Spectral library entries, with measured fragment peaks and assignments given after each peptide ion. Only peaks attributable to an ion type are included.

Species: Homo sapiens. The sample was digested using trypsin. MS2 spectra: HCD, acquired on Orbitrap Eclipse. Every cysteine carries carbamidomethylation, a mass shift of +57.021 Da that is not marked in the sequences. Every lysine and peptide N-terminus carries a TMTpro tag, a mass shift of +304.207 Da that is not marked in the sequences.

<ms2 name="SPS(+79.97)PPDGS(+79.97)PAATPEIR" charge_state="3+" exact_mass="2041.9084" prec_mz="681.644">
<Mz>175.118 240.134 271.176 288.202 305.214 364.251 392.246 497.272 514.297 558.320 615.345 686.382 757.418 854.470 867.450 980.513 1095.539 1096.542 1192.591</Mz>
<intensity>18 6 5 40 13 10 100 10 38 32 22 36 32 32 7 21 15 19 25</intensity>
<label>"y1" "int. PAA" "y2-NH3" "y2" "cleaved tag" "a1" "b1" "y4-NH3" "y4" "b3-H3PO4" "y5" "y6" "y7" "y8" "b6-H3PO4" "y10-H3PO4" "y11-H3PO4" "y11-H3PO4 isotope" "y12-H3PO4"</label>
</ms2>
Reliability: 0.98